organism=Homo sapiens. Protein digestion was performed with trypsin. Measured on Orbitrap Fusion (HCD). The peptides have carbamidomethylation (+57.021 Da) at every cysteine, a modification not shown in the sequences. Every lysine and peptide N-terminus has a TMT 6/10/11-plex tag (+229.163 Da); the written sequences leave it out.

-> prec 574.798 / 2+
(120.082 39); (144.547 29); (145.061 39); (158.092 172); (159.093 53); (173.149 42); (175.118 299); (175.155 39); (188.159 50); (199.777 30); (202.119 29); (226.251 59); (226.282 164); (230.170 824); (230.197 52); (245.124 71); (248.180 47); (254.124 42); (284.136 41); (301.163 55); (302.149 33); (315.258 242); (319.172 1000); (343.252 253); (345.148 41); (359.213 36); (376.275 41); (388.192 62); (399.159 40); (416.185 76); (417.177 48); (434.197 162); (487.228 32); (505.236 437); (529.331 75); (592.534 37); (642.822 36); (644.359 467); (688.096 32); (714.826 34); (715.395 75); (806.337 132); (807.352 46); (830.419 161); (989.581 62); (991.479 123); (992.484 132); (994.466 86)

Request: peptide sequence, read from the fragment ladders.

With a charge of 2+, the precursor at m/z 574.798 amounts to 1147.581 Da as a neutral molecule.

y ladder, starting at 19.018 for water plus a proton, read from the C-terminus:
y1 175.118: +156.100 = R
y3 319.172: +144.054 = a gap that fits G + S (order open)
y4 434.197: +115.025 = perhaps D
y5 505.236: +71.039 = A
y7 806.337: +301.101 = a gap that fits D + W (order open)
Interval from the last y ion to the full peptide (MH+): 342.25 = L/I with the terminal +229.16

Starting from a proton (1.007), the b series reads from the N-terminus:
b1 343.252: +342.245 = L/I with the terminal +229.16
b2 529.331: +186.079 = W
b3 644.359: +115.028 = D
b4 715.395: +71.036 = A
b5 830.419: +115.024 = perhaps D
MH+ minus water minus the last b ion: 300.16 = an unread stretch

Together the steps give LWDA[gap 115.024][gap 144.054]R, with each open stretch written as its mass. Leu and Ile weigh the same, so both are written L.

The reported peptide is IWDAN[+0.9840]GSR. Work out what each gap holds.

N[+0.9840] accounts for the 115.024 gap (calc. 115.027).
GS accounts for the 144.054 gap (calc. 144.053).
Peptide mass: 1147.582 Da (calculated).

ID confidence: 99%
Assigned peaks:
175.12 → y1
319.17 → y3
434.20 → y4
505.24 → y5
806.34 → y7
343.25 → b1
529.33 → b2
644.36 → b3
715.40 → b4
830.42 → b5
158.09 → y1-NH3
245.12 → y2-NH3
301.16 → y3-H2O
416.19 → y4-H2O
487.23 → y5-H2O
315.26 → a1
145.06 → int(GS)
159.09 → W immonium
230.17 → intact tag